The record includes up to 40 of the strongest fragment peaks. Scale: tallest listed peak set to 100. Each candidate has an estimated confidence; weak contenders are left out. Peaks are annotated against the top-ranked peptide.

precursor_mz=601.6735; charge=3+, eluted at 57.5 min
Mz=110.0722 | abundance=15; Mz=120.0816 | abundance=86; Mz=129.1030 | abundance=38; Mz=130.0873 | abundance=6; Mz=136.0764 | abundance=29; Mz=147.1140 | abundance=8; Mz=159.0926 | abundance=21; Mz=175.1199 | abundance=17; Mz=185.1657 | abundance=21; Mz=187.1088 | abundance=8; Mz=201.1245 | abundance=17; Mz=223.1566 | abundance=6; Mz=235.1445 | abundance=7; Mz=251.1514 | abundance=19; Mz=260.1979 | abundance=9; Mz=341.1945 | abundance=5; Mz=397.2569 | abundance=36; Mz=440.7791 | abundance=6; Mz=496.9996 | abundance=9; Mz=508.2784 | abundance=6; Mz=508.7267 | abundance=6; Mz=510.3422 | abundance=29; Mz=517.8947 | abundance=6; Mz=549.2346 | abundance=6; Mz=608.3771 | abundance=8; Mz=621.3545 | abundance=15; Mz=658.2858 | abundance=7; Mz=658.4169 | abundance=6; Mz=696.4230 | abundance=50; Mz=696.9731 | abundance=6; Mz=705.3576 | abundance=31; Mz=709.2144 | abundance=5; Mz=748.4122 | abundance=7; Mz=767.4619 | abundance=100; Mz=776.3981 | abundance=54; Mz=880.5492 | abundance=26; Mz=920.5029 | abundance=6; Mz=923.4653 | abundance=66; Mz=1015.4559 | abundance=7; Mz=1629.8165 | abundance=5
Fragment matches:
110.07  H immonium
120.08  F immonium
129.10  y1-H2O
130.09  y1-NH3
147.11  y1
159.09  W immonium
223.16  internal IH-CO
251.15  internal IH
260.20  y2
397.26  y3
440.78  y7(2+)
510.34  y4
696.42  y5
705.36  b6
767.46  y6
776.40  b7
880.55  y7
923.47  b8
Candidate sequences:
  KVNFSEAFIAWIHIK [99%]
Mods: none; Molecular formula: C88H131N21O20; Mass error: +6.0 ppm; Matched intensity: 74%; Source protein: V-type proton ATPase subunit C 2 (ATP6V1C2, Q8NEY4); Location: 329-343; Organism: Homo sapiens; Neutral mass: 1801.999 Da; Order not fixed by the main ion series: K1-E6

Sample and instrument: Source species: Homo sapiens. MS/MS fragmentation: HCD.